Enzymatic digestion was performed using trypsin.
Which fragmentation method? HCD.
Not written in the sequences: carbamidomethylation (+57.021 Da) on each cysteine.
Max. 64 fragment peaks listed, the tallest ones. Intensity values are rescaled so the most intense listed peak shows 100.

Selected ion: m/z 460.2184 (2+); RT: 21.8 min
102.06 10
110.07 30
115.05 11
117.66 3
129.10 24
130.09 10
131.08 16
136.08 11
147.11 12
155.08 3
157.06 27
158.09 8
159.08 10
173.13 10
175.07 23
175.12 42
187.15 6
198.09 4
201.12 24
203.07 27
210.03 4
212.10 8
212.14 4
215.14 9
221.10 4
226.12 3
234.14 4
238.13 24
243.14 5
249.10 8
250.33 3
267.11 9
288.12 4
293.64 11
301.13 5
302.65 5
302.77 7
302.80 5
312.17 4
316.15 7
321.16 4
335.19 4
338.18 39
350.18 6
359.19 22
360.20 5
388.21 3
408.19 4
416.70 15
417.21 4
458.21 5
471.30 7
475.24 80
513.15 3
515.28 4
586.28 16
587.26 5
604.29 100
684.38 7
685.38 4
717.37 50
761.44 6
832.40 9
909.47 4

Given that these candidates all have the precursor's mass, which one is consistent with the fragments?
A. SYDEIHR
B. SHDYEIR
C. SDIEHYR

Candidate C: SDIEHYR. Count the b and y ions that match: 3 for A, 3 for B and 11 for C.

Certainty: 0.99
Marked peaks: {"175.12": "y1", "338.18": "y2", "475.24": "y3", "604.29": "y4", "302.65": "y4 2+", "717.37": "y5", "359.19": "y5 2+", "832.40": "y6", "416.70": "y6 2+", "203.07": "b2", "316.15": "b3", "158.09": "y1-NH3", "321.16": "y2-NH3", "458.21": "y3-NH3", "586.28": "y4-H2O", "587.26": "y4-NH3", "293.64": "y4-H2O 2+", "408.19": "y6-NH3 2+", "175.07": "a2", "215.14": "internal IE-CO", "243.14": "internal IE", "249.10": "internal EH-H2O", "267.11": "internal EH", "301.13": "internal HY", "102.06": "immonium E", "110.07": "immonium H", "136.08": "immonium Y"}